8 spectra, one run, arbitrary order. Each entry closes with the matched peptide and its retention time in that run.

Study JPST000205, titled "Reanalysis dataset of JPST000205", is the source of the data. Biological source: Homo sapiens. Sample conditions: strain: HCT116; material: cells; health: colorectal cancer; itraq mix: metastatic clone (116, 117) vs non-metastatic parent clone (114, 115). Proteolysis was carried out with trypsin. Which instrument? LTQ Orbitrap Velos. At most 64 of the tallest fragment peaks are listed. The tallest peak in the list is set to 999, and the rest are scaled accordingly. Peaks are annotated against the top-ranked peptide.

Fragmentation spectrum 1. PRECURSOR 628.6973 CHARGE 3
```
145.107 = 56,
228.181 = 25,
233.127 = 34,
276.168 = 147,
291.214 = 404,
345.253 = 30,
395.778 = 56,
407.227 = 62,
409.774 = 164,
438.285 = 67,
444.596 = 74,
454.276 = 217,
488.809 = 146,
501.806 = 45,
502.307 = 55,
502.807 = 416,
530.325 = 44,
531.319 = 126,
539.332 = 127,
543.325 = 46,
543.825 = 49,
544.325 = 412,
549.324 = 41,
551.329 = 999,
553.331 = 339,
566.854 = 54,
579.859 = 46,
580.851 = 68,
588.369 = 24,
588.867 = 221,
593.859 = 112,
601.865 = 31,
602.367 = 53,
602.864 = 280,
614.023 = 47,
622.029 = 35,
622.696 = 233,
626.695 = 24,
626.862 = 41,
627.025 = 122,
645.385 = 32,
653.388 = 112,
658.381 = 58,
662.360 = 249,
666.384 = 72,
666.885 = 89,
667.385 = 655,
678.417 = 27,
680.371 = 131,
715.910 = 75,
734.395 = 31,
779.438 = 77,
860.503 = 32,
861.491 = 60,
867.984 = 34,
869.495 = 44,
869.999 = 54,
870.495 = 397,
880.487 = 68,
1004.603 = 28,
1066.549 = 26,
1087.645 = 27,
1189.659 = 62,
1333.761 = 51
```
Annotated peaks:
mz,ion
291.214,y1 +K(itraq4)
454.276,y2 +Y
551.329,y3 +P
276.168,y3^2+
680.371,y4 +E
779.438,y5 +V
880.487,y6 +T
1066.549,y8 +GE
734.395,y10^2+ +K(itraq4)E
345.253,b2^2+ +(itraq4)-K(itraq4)K(itraq4)
409.774,b3^2+ +E
438.285,b4^2+ +G
1004.603,b5 +E
502.807,b5^2+
553.331,b6^2+ +T
602.864,b7^2+ +V
1333.761,b8 +E
667.385,b8^2+
715.910,b9^2+ +P
662.360,y4-H2O
1087.645,b6-H2O
544.325,b6-H2O^2+
593.859,b7-H2O^2+
658.381,b8-H2O^2+
622.696,precursor-H2O^3+
Leading candidate: (itraq4)-K(itraq4)K(itraq4)EGETVEPYK(itraq4)
Match probability: 0.99
Other candidates: none found
RT: 14.6 min

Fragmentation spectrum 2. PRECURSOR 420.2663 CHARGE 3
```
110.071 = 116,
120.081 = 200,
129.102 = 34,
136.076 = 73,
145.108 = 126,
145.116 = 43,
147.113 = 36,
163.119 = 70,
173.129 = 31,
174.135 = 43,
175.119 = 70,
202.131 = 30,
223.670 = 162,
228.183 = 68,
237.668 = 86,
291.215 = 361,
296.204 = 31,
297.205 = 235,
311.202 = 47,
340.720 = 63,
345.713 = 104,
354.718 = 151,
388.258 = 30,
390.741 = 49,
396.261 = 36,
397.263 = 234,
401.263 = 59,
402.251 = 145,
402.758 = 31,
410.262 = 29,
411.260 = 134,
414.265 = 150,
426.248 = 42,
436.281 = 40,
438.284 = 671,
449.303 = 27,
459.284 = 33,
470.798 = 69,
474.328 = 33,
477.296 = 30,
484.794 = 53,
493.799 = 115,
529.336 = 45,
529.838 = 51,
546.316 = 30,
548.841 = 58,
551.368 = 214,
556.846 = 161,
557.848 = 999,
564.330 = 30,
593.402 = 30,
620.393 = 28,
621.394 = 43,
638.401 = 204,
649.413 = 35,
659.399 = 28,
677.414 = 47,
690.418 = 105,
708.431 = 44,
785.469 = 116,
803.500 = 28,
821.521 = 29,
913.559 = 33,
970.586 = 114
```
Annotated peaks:
mz,ion
291.215,y1 +K(itraq4)
438.284,y2 +F
551.368,y3 +L
638.401,y4 +S
785.469,y5 +F
529.336,y6^2+ +K(itraq4)
202.131,b1 +(itraq4)-G
474.328,b2 +K(itraq4)
237.668,b2^2+
621.394,b3 +F
311.202,b3^2+
708.431,b4 +S
354.718,b4^2+
821.521,b5 +L
411.260,b5^2+
484.794,b6^2+ +F
620.393,y4-H2O
690.418,b4-H2O
345.713,b4-H2O^2+
803.500,b5-H2O
402.251,b5-H2O^2+
174.135,a1
593.402,a3
414.265,precursor-H2O^3+
120.081,Imm-F
529.838,y6^2+ isotope
Leading candidate: (itraq4)-GK(itraq4)FSLFK(itraq4)
Match probability: 0.99
Other candidates: none found
RT: 52.1 min

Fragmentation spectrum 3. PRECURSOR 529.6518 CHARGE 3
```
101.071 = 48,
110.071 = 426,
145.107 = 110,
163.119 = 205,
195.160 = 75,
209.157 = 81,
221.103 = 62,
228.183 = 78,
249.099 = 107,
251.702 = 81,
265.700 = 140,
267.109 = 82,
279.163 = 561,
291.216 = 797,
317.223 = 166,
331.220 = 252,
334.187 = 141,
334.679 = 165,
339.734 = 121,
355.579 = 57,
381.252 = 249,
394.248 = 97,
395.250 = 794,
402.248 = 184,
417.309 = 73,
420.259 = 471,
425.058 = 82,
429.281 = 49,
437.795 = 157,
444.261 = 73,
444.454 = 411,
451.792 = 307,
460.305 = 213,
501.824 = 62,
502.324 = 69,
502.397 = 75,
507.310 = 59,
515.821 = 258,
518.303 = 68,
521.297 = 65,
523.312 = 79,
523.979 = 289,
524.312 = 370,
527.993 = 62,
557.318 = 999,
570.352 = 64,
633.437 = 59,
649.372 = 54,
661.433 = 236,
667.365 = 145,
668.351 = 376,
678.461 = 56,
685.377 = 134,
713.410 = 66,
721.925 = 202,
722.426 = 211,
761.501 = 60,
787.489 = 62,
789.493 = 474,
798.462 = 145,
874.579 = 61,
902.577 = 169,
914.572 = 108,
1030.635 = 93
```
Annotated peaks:
mz,ion
291.216,y1 +K(itraq4)
420.259,y2 +E
557.318,y3 +H
279.163,y3^2+
685.377,y4 +Q
798.462,y5 +L
417.309,b1 +(itraq4)-K(itraq4)
209.157,b1^2+
265.700,b2^2+ +L
661.433,b3 +M
331.220,b3^2+
789.493,b4 +Q
395.250,b4^2+
902.577,b5 +L
451.792,b5^2+
1030.635,b6 +Q
515.821,b6^2+
402.248,y2-H2O
667.365,y4-H2O
668.351,y4-NH3
334.187,y4-H2O^2+
334.679,y4-NH3^2+
507.310,b6-NH3^2+
502.397,a2
633.437,a3
761.501,a4
874.579,a5
523.979,precursor-NH3^3+
249.099,int. HE-H2O
267.109,int. HE
101.071,Imm-Q
110.071,Imm-H
524.312,precursor-NH3^3+ isotope
Leading candidate: (itraq4)-K(itraq4)LMQLQHEK(itraq4)
Match probability: 0.99
Other candidates: none found
RT: 25.0 min

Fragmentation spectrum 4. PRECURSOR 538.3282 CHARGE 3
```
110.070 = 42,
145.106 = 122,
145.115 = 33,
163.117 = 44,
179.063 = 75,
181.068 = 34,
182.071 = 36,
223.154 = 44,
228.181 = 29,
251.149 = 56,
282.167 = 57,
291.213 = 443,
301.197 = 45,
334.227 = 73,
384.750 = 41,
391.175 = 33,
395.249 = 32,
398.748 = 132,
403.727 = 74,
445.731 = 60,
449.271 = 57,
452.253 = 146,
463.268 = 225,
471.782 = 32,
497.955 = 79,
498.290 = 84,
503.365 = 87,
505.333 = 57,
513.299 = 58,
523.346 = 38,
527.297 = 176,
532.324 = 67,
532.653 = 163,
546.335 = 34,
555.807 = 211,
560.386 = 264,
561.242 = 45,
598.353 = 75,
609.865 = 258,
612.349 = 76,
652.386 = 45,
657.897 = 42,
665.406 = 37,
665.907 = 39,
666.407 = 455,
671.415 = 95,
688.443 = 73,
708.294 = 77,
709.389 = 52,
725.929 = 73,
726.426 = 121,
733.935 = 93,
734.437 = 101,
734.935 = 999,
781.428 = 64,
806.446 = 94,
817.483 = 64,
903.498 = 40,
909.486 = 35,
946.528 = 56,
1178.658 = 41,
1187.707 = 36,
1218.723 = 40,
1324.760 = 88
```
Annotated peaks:
mz,ion
291.213,y1 +K(itraq4)
503.365,y3 +LV
560.386,y4 +G
688.443,y5 +Q
817.483,y6 +E
946.528,y7 +E
1218.723,y8 +K(itraq4)
609.865,y8^2+
666.407,y9^2+ +L
282.167,b1 +(itraq4)-H
395.249,b2 +L
334.227,b3^2+ +K(itraq4)
398.748,b4^2+ +E
463.268,b5^2+ +E
527.297,b6^2+ +Q
555.807,b7^2+ +G
612.349,b8^2+ +L
671.415,y5-NH3
657.897,y9-NH3^2+
532.324,precursor-H2O^3+
532.653,precursor-NH3^3+
110.070,Imm-H
Leading candidate: (itraq4)-HLK(itraq4)EEQGLVK(itraq4)
Match probability: 0.99
Other candidates: none found
RT: 21.0 min

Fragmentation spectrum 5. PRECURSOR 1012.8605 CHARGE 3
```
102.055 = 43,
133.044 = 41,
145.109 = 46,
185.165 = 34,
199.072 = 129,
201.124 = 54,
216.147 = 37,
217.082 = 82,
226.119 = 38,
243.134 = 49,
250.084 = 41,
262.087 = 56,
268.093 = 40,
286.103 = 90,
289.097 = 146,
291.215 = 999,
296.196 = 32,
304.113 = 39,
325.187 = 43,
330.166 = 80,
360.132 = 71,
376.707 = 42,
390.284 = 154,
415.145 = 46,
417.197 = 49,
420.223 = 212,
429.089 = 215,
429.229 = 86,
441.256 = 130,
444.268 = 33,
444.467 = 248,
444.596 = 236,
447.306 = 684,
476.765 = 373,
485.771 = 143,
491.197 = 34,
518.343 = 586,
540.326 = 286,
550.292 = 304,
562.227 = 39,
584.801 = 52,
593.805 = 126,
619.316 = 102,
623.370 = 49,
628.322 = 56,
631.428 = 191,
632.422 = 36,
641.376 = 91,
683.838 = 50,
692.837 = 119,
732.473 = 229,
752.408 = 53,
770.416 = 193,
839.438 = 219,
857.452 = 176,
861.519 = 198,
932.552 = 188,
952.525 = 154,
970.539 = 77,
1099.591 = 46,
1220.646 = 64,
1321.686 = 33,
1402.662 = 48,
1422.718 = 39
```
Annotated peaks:
mz,ion
291.215,y1 +K(itraq4)
390.284,y2 +V
447.306,y3 +G
518.343,y4 +A
631.428,y5 +L
732.473,y6 +T
861.519,y7 +E
932.552,y8 +A
1220.646,y10 +C(cam)Q
1321.686,y11 +T
216.147,b1 +(itraq4)-A
441.256,b3 +PQ
540.326,b4 +V
641.376,b5 +T
770.416,b6 +E
857.452,b7 +S
970.539,b8 +I
1099.591,b9 +E
623.370,b5-H2O
752.408,b6-H2O
839.438,b7-H2O
952.525,b8-H2O
199.072,int. ES-H2O
201.124,int. VT
217.082,int. ES
226.119,int. PQ
243.134,int. IE
262.087,int. TC(cam)
286.103,int. ESS-H2O
289.097,int. C(cam)Q
304.113,int. ESS
325.187,int. PQV
330.166,int. VTE
360.132,int. C(cam)QA
417.197,int. VTES
102.055,Imm-E
133.044,Imm-C(cam)
145.109,tag ion
Leading candidate: (itraq4)-APQVTESIESSELVTTC(cam)QAETLAGVK(itraq4)
Match probability: 0.99
Other candidates: none found
RT: 98.5 min

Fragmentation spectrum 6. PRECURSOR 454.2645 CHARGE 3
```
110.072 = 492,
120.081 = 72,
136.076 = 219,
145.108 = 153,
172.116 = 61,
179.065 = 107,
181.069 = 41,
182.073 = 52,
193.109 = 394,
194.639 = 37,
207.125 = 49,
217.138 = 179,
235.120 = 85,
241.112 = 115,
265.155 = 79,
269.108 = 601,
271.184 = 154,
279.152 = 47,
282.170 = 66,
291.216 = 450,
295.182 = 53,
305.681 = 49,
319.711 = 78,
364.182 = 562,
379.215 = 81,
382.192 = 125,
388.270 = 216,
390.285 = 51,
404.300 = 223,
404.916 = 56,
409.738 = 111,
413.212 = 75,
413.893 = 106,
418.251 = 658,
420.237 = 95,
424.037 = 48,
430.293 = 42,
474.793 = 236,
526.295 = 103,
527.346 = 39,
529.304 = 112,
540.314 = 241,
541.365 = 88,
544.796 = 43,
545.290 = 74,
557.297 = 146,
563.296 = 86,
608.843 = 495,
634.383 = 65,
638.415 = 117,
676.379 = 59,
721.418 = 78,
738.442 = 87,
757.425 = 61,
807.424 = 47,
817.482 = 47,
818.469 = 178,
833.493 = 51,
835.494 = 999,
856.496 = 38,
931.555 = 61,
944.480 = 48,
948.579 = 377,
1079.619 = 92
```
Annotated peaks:
mz,ion
291.216,y1 +K(itraq4)
738.442,y5
835.494,y6 +P
418.251,y6^2+
948.579,y7 +L
474.793,y7^2+
1079.619,y8 +M
540.314,y8^2+
282.170,b1 +(itraq4)-H
413.212,b2 +M
526.295,b3 +L
430.293,y2-NH3
634.383,y4-NH3
721.418,y5-NH3
817.482,y6-H2O
818.469,y6-NH3
409.738,y6-NH3^2+
931.555,y7-NH3
545.290,int. PSGFR
110.072,Imm-H
120.081,Imm-F
145.108,tag ion
Leading candidate: (itraq4)-HMLPSGFRK(itraq4)
Match probability: 0.99
Other candidates: none found
RT: 29.9 min

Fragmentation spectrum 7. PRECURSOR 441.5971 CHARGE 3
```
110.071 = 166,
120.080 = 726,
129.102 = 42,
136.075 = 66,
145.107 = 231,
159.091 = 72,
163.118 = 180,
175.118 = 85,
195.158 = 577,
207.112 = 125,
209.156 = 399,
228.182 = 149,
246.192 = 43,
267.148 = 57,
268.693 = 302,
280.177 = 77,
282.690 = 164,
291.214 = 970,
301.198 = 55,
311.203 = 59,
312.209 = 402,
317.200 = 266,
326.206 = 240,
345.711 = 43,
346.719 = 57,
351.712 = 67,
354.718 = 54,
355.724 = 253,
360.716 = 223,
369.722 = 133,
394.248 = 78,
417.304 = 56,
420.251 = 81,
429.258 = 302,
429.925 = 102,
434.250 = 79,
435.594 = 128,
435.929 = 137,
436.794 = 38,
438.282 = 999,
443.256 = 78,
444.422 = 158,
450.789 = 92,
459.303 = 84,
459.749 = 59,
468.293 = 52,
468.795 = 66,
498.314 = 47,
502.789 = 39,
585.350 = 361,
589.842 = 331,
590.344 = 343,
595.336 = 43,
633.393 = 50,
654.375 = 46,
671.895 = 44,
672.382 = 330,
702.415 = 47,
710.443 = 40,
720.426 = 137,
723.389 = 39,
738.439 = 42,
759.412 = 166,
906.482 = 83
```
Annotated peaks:
mz,ion
291.214,y1 +K(itraq4)
438.282,y2 +F
585.350,y3 +F
672.382,y4 +S
759.412,y5 +S
906.482,y6 +F
417.304,b1 +(itraq4)-K(itraq4)
209.156,b1^2+
282.690,b2^2+ +F
326.206,b3^2+ +S
738.439,b4 +S
369.722,b4^2+
443.256,b5^2+ +F
654.375,y4-H2O
633.393,b3-H2O
317.200,b3-H2O^2+
720.426,b4-H2O
360.716,b4-H2O^2+
434.250,b5-H2O^2+
710.443,a4
435.594,precursor-H2O^3+
120.080,Imm-F
145.107,tag ion
435.929,precursor-H2O^3+ isotope
Leading candidate: (itraq4)-K(itraq4)FSSFFK(itraq4)
Match probability: 0.99
Other candidates: none found
RT: 56.1 min

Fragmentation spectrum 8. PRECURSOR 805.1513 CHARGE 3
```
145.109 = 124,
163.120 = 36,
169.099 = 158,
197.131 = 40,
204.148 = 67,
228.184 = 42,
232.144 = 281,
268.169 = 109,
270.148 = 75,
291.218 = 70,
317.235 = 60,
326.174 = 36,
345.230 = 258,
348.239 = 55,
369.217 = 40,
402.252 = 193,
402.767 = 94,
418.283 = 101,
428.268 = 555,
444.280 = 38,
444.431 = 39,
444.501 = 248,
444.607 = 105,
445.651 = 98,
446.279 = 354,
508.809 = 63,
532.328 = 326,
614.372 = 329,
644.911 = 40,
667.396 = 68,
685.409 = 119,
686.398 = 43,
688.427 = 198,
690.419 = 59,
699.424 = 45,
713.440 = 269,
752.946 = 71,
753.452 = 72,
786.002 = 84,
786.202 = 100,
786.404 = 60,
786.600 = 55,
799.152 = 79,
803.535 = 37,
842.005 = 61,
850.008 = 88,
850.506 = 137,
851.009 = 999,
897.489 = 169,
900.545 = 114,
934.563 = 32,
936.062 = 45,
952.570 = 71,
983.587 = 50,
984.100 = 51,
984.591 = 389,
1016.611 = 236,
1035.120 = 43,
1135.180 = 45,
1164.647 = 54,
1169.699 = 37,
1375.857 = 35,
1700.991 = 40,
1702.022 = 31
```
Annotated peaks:
mz,ion
291.218,y1 +K(itraq4)
348.239,y2 +G
532.328,y4 +PS
402.767,y5^2+ +K(itraq4)
1016.611,y7 +PD
508.809,y7^2+
644.911,y8^2+ +K(itraq4)
688.427,y9^2+ +S
752.946,y10^2+ +E
851.009,y12^2+ +PV
900.545,y13^2+ +V
936.062,y14^2+ +A
984.591,y15^2+ +P
1035.120,y16^2+ +T
232.144,b1 +(itraq4)-S
345.230,b2 +L
446.279,b3 +T
614.372,b5 +PA
713.440,b6 +V
699.424,b11^2+
842.005,y12-H2O^2+
428.268,b3-H2O
690.419,b11-H2O^2+
204.148,a1
317.235,a2
418.283,a3
799.152,precursor-H2O^3+
169.099,int. PA
197.131,int. VP
268.169,int. PAV
270.148,int. TPA
326.174,int. PVE
369.217,int. TPAV
685.409,int. PVESK(itraq4)
145.109,tag ion
753.452,y10^2+ isotope
Leading candidate: (itraq4)-SLTPAVPVESK(itraq4)PDK(itraq4)PSGK(itraq4)
Match probability: 0.90
Other candidates: none found
RT: 39.1 min